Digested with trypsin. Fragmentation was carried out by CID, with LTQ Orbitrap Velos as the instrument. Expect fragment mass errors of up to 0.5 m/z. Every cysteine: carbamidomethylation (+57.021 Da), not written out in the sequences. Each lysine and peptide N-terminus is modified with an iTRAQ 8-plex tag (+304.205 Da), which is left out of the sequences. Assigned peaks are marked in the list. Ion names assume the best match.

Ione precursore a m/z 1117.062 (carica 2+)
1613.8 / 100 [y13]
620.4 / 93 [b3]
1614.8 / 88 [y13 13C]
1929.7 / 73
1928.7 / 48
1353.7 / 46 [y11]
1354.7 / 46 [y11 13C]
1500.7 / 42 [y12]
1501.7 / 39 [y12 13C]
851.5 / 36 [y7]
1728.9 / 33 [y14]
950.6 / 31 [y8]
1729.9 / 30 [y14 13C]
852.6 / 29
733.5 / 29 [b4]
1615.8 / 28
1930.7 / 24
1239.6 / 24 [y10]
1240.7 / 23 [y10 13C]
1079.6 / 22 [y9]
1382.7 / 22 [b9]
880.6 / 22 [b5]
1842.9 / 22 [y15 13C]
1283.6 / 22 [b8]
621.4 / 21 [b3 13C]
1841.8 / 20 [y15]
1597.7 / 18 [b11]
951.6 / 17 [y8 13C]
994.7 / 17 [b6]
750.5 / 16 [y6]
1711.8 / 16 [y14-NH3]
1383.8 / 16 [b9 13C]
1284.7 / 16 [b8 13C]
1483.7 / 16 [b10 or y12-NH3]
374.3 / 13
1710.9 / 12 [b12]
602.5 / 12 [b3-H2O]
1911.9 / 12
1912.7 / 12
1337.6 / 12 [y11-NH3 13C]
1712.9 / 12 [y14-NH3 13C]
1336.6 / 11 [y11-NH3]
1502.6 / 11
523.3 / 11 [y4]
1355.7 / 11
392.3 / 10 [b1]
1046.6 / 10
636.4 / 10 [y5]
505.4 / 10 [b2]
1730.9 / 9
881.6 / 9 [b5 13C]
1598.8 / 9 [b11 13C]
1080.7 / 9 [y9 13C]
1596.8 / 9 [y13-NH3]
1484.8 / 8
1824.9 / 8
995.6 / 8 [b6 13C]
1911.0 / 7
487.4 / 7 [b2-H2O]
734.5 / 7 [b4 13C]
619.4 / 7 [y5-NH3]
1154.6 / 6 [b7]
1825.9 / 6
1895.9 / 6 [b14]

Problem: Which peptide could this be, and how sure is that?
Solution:
  SLDLFNCEVTNLNAYR (prob. 99%)

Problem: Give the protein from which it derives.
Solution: Acidic leucine-rich nuclear phosphoprotein 32 family member A (Anp32a, P49911, Rattus norvegicus), residues 117 to 132.

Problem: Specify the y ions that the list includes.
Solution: y4, y5, y6, y7, y8, y9, y10, y11, y12, y13, y14 and y15.

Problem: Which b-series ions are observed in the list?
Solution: b1, b2, b3, b4, b5, b6, b7, b8, b9, b11, b12 and b14.

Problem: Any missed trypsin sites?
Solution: There are none.